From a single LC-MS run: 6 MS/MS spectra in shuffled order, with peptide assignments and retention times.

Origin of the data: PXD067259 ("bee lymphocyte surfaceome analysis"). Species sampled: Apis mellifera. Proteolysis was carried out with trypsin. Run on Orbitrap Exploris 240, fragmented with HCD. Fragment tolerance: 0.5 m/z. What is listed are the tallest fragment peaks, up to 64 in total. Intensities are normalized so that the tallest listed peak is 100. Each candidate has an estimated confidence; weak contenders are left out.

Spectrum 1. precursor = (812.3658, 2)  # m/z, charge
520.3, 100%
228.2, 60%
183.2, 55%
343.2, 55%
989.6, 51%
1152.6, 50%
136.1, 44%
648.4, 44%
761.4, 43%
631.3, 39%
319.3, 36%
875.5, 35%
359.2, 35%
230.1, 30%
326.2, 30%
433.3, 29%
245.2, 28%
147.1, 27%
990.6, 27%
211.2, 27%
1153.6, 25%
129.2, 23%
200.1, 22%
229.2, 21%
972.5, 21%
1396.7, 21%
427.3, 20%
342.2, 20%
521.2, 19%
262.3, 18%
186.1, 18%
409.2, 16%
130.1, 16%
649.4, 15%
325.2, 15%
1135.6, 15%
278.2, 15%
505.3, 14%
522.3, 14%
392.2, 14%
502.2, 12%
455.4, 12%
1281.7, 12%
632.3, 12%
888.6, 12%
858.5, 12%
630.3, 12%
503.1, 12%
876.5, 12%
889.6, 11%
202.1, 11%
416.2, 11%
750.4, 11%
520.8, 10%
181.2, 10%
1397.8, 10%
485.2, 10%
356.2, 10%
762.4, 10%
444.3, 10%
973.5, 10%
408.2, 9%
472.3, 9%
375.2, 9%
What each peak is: 129.2 y1-H2O, 136.1 imm. Y, 147.1 y1, 200.1 a2, 211.2 b2-NH3, 228.2 b2, 245.2 y2-NH3, 262.3 y2, 319.3 y3, 325.2 b3-H2O, 326.2 b3-NH3, 343.2 b3, 416.2 y4-NH3, 433.3 y4, 444.3 a4, 472.3 b4, 520.3 y5, 630.3 y6-H2O, 631.3 y6-NH3, 632.3 y6-NH3 isotope, 648.4 y6, 649.4 y6 isotope, 761.4 y7, 762.4 y7 isotope, 858.5 y8-NH3, 875.5 y8, 876.5 y8 isotope, 989.6 y9, 990.6 y9 isotope, 1135.6 y10-NH3, 1152.6 y10, 1153.6 y10 isotope, 1281.7 y11, 1396.7 y12, 1397.8 y12 isotope
Peptide candidates:
1) LNDEYNNLQSNGDK 99%
RT: 11.7 min

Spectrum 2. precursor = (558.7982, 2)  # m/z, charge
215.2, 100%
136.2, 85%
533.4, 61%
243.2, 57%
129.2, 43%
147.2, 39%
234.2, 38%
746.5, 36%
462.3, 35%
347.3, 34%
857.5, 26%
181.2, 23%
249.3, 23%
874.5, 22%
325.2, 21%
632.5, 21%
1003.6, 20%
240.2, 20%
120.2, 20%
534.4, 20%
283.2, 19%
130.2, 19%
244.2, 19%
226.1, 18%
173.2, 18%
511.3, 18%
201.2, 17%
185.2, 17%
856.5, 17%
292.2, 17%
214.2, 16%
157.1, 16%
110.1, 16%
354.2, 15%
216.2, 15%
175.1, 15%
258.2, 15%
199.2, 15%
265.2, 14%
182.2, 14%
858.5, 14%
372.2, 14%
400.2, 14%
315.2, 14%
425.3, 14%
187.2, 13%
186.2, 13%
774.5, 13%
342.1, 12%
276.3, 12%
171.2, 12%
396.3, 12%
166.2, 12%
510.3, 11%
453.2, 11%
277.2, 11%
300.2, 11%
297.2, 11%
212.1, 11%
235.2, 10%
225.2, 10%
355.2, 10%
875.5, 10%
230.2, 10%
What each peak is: 129.2 y1-H2O, 147.2 y1, 215.2 a2, 225.2 b2-H2O, 234.2 y2, 243.2 b2, 347.3 y3, 354.2 b3-NH3, 462.3 y4, 533.4 y5, 534.4 y5 isotope, 632.5 y6, 746.5 y7, 856.5 y8-H2O, 857.5 y8-NH3, 858.5 y8-NH3 isotope, 874.5 y8, 875.5 y8 isotope, 1003.6 y9
Peptide candidates:
1) IEQNVADLSK 99%
RT: 12.6 min

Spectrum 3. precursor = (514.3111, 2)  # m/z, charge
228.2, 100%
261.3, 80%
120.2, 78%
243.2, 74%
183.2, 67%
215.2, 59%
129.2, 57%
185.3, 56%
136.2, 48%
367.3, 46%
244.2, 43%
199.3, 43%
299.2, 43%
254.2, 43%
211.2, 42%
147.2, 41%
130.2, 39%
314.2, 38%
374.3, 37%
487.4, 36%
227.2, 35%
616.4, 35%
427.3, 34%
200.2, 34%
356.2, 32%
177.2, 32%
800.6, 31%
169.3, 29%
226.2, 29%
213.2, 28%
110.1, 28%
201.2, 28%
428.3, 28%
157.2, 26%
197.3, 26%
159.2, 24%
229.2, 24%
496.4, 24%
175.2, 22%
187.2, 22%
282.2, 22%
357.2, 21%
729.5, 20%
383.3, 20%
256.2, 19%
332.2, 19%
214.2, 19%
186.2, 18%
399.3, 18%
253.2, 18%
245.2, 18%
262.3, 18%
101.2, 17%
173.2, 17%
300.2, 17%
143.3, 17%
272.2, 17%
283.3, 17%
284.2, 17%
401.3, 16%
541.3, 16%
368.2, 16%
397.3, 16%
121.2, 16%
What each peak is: 129.2 y1-H2O, 147.2 y1, 228.2 b2, 243.2 y2-H2O, 261.3 y2, 282.2 b3-NH3, 299.2 b3, 356.2 y3-H2O, 374.3 y3, 487.4 y4, 541.3 b5, 616.4 y5, 729.5 y6, 800.6 y7
Peptide candidates:
1) LNALELINK 99%
RT: 34.5 min

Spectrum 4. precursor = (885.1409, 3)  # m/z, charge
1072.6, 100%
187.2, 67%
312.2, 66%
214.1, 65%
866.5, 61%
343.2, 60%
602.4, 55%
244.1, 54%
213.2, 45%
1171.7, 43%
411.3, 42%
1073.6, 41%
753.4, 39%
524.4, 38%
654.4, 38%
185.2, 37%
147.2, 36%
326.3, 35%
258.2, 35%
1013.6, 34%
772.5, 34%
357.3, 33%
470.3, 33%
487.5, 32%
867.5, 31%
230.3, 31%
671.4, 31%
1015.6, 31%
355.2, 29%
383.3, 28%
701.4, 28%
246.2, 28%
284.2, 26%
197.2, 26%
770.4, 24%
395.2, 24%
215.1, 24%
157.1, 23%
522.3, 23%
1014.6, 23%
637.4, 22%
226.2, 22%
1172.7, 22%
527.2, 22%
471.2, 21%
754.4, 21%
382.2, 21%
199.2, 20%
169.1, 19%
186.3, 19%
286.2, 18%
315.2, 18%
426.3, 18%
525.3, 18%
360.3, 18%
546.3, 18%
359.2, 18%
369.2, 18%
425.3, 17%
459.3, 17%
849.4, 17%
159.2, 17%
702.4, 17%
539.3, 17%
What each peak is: 147.2 y1, 197.2 b2-NH3, 214.1 b2, 246.2 y2, 315.2 a3, 343.2 b3, 359.2 y3, 487.5 y4, 527.2 a5, 602.4 y5, 637.4 b6-NH3, 654.4 b6, 701.4 y6, 753.4 b7, 754.4 b7 isotope, 772.5 y7, 849.4 b8-NH3, 866.5 b8, 867.5 b8 isotope, 1013.6 b9, 1014.6 b9 isotope, 1015.6 y9, 1072.6 y10, 1073.6 y10 isotope, 1171.7 y11, 1172.7 y11 isotope
Peptide candidates:
1) VNEPDVVLFVGEALVGNEAVDQLVK 99%
RT: 51.0 min

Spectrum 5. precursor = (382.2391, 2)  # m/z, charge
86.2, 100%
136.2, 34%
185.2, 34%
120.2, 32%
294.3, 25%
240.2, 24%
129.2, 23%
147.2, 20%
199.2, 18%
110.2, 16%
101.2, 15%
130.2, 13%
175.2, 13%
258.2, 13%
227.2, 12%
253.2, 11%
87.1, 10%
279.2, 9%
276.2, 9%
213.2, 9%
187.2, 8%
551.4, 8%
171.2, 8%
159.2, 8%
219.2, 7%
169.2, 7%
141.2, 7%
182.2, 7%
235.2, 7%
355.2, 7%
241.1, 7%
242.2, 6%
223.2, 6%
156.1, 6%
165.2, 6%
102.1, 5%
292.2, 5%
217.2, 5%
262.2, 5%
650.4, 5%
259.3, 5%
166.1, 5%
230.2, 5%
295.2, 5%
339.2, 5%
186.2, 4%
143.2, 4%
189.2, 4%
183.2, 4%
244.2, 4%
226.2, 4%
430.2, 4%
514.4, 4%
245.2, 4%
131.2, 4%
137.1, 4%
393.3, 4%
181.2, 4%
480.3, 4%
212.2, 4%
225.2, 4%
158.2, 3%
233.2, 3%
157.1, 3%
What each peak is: 120.2 imm. F, 129.2 y1-H2O, 147.2 y1, 185.2 a2, 213.2 b2, 276.2 y2-H2O or y5++, 294.3 y2, 393.3 y3, 480.3 y4, 551.4 y5, 650.4 y6
Peptide candidates:
1) IVASVFK 99%
RT: 17.3 min

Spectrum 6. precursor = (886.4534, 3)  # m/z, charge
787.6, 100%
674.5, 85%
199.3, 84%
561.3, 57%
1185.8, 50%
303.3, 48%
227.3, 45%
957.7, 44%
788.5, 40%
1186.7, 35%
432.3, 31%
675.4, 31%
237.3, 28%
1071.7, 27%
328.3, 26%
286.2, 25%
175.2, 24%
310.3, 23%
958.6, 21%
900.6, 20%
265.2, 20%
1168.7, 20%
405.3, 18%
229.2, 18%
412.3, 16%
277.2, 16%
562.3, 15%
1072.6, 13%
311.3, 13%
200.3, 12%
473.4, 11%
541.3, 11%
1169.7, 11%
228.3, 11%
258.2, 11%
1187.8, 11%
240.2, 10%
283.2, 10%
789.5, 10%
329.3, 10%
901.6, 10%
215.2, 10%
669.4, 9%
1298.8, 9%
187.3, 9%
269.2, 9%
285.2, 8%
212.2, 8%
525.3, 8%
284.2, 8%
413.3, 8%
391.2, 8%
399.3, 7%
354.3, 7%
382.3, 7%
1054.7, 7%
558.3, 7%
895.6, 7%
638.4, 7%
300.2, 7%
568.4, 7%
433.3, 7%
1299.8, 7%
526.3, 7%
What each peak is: 175.2 y1, 199.3 a2, 227.3 b2, 285.2 y2-H2O, 286.2 y2-NH3, 300.2 a3, 303.3 y2, 310.3 b3-H2O, 328.3 b3, 432.3 y3, 433.3 y3 isotope, 473.4 b4-H2O, 561.3 y4, 562.3 y4 isotope, 638.4 b5, 674.5 y5, 675.4 y5 isotope, 787.6 y6, 788.5 y6 isotope, 895.6 b7, 900.6 y7, 901.6 y7 isotope, 957.7 y8, 958.6 y8 isotope, 1054.7 y9-NH3, 1071.7 y9, 1072.6 y9 isotope, 1168.7 y10-NH3, 1169.7 y10-NH3 isotope, 1185.8 y10, 1186.7 y10 isotope, 1298.8 y11, 1299.8 y11 isotope
Peptide candidates:
1) LITYFEQFDTTINNGLLLEEQR 99%
RT: 50.1 min